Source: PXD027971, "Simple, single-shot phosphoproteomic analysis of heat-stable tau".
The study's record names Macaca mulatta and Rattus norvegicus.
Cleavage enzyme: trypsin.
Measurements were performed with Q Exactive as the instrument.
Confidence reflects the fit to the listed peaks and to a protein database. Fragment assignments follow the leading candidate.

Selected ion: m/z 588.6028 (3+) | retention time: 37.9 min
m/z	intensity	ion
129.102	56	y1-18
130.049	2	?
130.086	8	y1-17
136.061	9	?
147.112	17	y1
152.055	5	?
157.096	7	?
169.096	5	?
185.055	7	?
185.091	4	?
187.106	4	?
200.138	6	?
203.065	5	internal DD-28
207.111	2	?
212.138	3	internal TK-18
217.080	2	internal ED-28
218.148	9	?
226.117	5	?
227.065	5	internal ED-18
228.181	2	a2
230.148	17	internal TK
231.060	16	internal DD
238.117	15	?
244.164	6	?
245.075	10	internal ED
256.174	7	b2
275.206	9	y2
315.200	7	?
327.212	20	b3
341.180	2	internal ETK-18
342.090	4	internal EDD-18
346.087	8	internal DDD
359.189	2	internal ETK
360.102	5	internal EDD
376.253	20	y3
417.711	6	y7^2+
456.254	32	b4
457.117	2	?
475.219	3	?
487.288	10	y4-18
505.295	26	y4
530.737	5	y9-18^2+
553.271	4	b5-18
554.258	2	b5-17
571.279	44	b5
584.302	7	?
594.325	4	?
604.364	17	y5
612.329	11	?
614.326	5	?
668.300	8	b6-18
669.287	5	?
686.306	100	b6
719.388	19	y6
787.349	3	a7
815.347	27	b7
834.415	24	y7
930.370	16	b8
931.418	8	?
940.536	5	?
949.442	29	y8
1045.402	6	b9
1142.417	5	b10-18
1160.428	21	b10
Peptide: RVAEDDEDDDVETKK (0.99)
Precursor error: +0.5 ppm
Backbone bonds with an ion: 13 of 14
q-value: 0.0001
Residues the ladder does not order: R1-V2